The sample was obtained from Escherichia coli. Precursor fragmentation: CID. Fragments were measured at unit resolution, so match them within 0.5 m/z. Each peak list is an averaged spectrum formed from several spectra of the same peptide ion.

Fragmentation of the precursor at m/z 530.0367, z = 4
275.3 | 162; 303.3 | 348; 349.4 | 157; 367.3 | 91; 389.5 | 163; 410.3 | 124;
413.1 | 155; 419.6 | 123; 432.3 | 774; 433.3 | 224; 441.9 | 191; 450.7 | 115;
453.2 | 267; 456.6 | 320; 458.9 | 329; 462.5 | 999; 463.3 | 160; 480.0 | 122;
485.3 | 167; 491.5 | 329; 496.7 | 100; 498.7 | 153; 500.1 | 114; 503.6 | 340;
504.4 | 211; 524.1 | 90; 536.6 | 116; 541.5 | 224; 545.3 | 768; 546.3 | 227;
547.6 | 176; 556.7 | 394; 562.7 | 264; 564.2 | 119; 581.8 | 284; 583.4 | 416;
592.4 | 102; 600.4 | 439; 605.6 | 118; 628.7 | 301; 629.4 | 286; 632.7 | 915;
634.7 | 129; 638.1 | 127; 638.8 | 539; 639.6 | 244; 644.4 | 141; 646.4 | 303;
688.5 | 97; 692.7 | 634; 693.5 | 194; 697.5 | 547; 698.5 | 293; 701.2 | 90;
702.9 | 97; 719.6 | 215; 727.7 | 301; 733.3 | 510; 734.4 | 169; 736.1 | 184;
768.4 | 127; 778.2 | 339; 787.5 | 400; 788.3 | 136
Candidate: GQGVVHKPIPGWQSTLEQR (firm)
Modifications: none
Formula: C94H149N29O27
Calculated monoisotopic mass: 2116.1178 Da
Matched intensity: 21%
Protein: Putative oxidoreductase YceM (yceM, P75931)
Species: Escherichia coli
Assignments:
  303.3 y2+
  432.3 y3+
  433.3 y3+ 13C
  458.9 b9++
  545.3 y4+
  546.3 y4+ 13C
  646.4 y5+
  733.3 y6+
  734.4 y6+ 13C